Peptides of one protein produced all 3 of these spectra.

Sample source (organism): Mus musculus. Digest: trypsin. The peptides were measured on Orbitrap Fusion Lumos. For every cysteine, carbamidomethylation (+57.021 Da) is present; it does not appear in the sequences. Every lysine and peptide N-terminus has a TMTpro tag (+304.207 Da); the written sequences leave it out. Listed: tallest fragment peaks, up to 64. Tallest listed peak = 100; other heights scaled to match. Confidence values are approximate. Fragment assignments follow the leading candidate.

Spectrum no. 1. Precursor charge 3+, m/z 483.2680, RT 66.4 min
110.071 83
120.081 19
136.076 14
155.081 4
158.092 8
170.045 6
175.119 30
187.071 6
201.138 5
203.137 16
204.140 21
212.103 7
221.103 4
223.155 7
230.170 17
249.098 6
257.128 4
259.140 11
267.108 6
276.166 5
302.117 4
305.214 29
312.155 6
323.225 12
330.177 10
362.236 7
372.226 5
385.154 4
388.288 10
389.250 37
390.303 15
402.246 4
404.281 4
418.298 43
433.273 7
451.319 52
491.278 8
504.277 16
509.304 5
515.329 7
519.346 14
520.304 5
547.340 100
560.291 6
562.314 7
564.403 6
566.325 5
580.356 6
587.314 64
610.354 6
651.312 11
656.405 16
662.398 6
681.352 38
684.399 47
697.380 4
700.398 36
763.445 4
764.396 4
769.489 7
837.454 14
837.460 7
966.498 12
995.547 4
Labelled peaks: y(1) = 175.119 | y(2) = 276.166 | y(3) = 389.250 | y(4) = 504.277 | y(5) = 651.312 | y(6) = 764.396 | b(1) = 418.298 | b(2) = 547.340 | b(3) = 684.399 | y(1)-17 = 158.092 | y(2)-17 = 259.140 | y(3)-17 = 372.226 | y(5)-64 = 587.314 | y(6)-64 = 700.398 | y(7)-64 = 837.454 | y(8)-64 = 966.498 | b(6)-64 = 995.547 | a(1) = 390.303 | a(2) = 519.346 | a(3) = 656.405 | internal EH-18 = 249.098 | internal EH = 267.108 | imm. H = 110.071 | tag ion = 305.214
Top candidate: LEHIM(ox)DLTR
Confidence in the match: almost certain, 99%
Not ruled out: none found

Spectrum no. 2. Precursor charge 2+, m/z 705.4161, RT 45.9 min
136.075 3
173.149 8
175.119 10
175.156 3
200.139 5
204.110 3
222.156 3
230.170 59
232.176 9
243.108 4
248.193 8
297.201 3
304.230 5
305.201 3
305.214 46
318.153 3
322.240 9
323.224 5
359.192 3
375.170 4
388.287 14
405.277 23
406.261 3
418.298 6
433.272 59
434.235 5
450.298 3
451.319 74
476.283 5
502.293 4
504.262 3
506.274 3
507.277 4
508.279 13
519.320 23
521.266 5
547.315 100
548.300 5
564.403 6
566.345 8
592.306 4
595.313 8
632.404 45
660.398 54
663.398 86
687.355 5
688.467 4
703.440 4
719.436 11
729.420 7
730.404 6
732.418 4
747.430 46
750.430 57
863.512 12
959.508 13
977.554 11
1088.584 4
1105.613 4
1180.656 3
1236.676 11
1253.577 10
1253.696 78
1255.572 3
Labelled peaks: y(1) = 451.319 | y(2) = 566.345 | y(3) = 663.398 | y(4) = 750.430 | y(5) = 863.512 | y(6) = 977.554 | b(1) = 433.272 | b(2) = 547.315 | b(3) = 660.398 | b(4) = 747.430 | b(6) = 959.508 | y(4)-18 = 732.418 | b(4)-18 = 729.420 | b(4)-17 = 730.404 | a(1) = 405.277 | a(2) = 519.320 | a(3) = 632.404 | a(4) = 719.436 | tag ion = 305.214
Top candidate: QNISPDK
Confidence in the match: almost certain, 99%
Not ruled out: none found

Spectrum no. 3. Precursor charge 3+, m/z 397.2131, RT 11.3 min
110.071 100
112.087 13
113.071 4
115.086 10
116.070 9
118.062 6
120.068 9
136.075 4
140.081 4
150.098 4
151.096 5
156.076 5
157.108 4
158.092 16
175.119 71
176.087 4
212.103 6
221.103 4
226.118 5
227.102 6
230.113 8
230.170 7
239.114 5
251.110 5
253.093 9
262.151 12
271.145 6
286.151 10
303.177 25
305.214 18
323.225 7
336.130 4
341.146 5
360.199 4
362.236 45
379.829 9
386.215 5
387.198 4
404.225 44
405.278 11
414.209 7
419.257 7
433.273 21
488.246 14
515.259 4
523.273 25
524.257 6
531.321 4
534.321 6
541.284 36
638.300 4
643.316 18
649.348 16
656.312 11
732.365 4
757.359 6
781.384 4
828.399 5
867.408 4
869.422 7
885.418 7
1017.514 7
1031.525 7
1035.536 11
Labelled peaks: y(1) = 175.119 | y(2) = 303.177 | y(3) = 404.225 | y(4) = 541.284 | y(4)^2 = 271.145 | y(5) = 656.312 | y(6) = 757.359 | y(7) = 828.399 | b(1) = 362.236 | b(2) = 433.273 | b(3) = 534.321 | b(4) = 649.348 | y(1)-18 = 157.108 | y(1)-17 = 158.092 | y(2)-17 = 286.151 | y(3)-18 = 386.215 | y(3)-17 = 387.198 | y(4)-18 = 523.273 | y(4)-17 = 524.257 | y(5)-18 = 638.300 | a(2) = 405.278 | internal TQ-18 = 212.103 | internal HT-18 = 221.103 | internal TQ = 230.113 | internal HT = 239.114 | internal DH = 253.093 | imm. H = 110.071 | imm. R-17 = 112.087 | tag ion = 305.214
Top candidate: GATDHTQR
Confidence in the match: almost certain, 99%
Not ruled out: none found

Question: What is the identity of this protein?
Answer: Cytoplasmic dynein 1 heavy chain 1 (Dync1h1, Q9JHU4).